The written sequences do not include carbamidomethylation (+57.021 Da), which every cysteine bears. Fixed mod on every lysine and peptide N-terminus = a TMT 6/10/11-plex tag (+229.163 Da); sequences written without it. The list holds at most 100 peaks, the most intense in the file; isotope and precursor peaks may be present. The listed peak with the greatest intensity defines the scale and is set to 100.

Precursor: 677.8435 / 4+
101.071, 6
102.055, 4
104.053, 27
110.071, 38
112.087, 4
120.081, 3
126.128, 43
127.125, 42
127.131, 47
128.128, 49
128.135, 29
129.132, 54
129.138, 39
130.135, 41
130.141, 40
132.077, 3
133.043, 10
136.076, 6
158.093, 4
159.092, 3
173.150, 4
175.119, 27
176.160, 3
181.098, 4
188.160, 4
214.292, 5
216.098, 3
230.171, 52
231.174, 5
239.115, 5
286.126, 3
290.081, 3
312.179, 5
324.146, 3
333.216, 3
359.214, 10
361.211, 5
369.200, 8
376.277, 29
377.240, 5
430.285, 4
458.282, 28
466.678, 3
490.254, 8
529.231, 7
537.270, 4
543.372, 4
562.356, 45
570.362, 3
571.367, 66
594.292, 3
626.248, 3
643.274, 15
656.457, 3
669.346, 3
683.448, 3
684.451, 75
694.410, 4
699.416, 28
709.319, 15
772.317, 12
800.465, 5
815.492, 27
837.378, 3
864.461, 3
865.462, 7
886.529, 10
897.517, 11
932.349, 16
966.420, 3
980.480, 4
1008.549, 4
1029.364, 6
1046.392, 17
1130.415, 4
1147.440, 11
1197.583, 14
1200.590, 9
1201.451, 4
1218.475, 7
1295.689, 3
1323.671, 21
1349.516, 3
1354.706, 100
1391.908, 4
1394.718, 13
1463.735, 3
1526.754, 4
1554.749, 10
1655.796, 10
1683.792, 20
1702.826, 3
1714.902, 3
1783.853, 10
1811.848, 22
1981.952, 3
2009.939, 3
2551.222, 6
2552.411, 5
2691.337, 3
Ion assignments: y_1 (376.277) | y_2 (562.356) | y_3 (699.416) | y_4 (800.465) | y_5 (897.517) | b_1 (377.240) | b_2 (537.270) | b_3 (594.292) | b_4 (709.319) | b_5 (837.378) | b_6 (966.420) | b_7 (1323.671) | b_8 (1394.718) | b_9 (1554.749) | b_10 (1683.792) | b_11 (1811.848) | b_13 (2009.939) | y_6-17 (1008.549) | a_7 (1295.689) | a_9 (1526.754) | a_10 (1655.796) | a_11 (1783.853) | a_13 (1981.952) | imm Q (101.071) | imm E (102.055) | imm H (110.071) | imm F (120.081) | imm C(cam) (133.043) | imm W (159.092) | tag ion (230.171) | tag reporter (126.128) | tag reporter (127.125) | tag reporter (127.131) | tag reporter (128.128) | tag reporter (128.135) | tag reporter (129.132) | tag reporter (129.138) | tag reporter (130.135) | tag reporter (130.141) | tag ion+i (231.174)
Rank 1: FCGDQEKACEQPTHWK
P(correct): 99%
Precursor mass error: -0.2 ppm; Matched intensity: 55%; Protein: GDP-fucose protein O-fucosyltransferase 2 (POFUT2, Q9Y2G5); Location: 411-426; Observed mass: 2707.345 Da; Order not shown by the fragments: none

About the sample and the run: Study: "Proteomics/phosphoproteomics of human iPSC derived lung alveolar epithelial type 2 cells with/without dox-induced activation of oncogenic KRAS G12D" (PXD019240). Sample from Homo sapiens. Recorded for this sample: strain: iPSC line with NKX2-1 GFP and SFTPC tdTomato reporters; material: iPSC-derived alveolar epithelial type 2 cells; genotype: doxycycline-inducible KRAS G12D in AAVS1; extract: whole proteome; tmt mix: doxycycline vs vehicle. The proteins underwent trypsin digestion. The instrument used was Q Exactive HF-X. Peaks come from MaxQuant's processed lists, in which most multiply charged fragments are given as 1+.